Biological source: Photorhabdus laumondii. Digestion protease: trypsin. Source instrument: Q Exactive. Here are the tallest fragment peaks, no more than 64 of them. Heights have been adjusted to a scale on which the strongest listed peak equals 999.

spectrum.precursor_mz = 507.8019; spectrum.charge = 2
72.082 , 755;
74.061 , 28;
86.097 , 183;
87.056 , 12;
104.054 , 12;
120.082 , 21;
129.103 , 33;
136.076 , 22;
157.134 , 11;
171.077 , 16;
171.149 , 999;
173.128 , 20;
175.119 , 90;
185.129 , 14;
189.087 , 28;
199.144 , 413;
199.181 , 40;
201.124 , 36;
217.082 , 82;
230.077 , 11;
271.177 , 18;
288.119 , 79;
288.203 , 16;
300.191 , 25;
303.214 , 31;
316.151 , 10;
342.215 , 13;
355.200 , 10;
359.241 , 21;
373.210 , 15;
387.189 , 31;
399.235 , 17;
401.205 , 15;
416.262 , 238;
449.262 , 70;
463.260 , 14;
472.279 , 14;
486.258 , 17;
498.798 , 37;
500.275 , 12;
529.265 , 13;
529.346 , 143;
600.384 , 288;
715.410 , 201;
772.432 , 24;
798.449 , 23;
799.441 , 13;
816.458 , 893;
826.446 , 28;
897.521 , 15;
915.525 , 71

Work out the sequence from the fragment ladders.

The precursor sits at m/z 507.8019 with charge 2+, so the neutral mass is 1013.589 Da.

y series, reading in from the C-terminus, initial value water plus a proton (19.018):
y1 175.119: +156.101 = R
y2 288.203: +113.084 = L/I
y3 359.241: +71.038 = A
y4 416.262: +57.021 = G
y5 529.346: +113.084 = L/I
y6 600.384: +71.038 = A
y7 715.410: +115.026 = D
y8 816.458: +101.048 = T
y9 915.525: +99.067 = V
Last y ion to MH+: 99.07 = V

From the N-terminus, the b series, with one proton (1.007) as its origin:
b2 199.144: +198.137 = perhaps V + V
b3 300.191: +101.047 = T
b? 486.258: +186.067 = a gap (could be W, or A + D, or E + G, in either order)

The spectrum is assigned to VVTDALGALR, calculated mass 1013.587 Da. Telling L from I takes more than these masses.

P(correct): 0.99
Peak labels: a2+ = 171.149 | y8+ = 816.458 | imm. V = 72.082 | b2+ = 199.144 | y6+ = 600.384 | y4+ = 416.262 | y7+ = 715.410 | imm. L/I = 86.097 | y5+ = 529.346 | y1+ = 175.119 | internal-TD = 217.082 | internal-TDA = 288.119 | y9+ = 915.525 | y9-H2O++ = 449.262 | precursor-H2O++ = 498.798 | internal-VT = 201.124 | internal-VTDA = 387.189 | imm. T = 74.061 | internal-TD-CO = 189.087 | b3+ = 300.191 | y8-H2O+ = 798.449 | y3+ = 359.241 | internal-VT-CO = 173.128 | y2-NH3+ = 271.177 | y4-NH3+ = 399.235 | b5+ = 486.258 | y2+ = 288.203 | y9-H2O+ = 897.521 | internal-TDAL = 401.205 | internal-AL = 185.129 | y3-NH3+ = 342.215 | y8-H2O+ iso1 = 799.441 | internal-AL-CO = 157.134 | internal-VTD = 316.151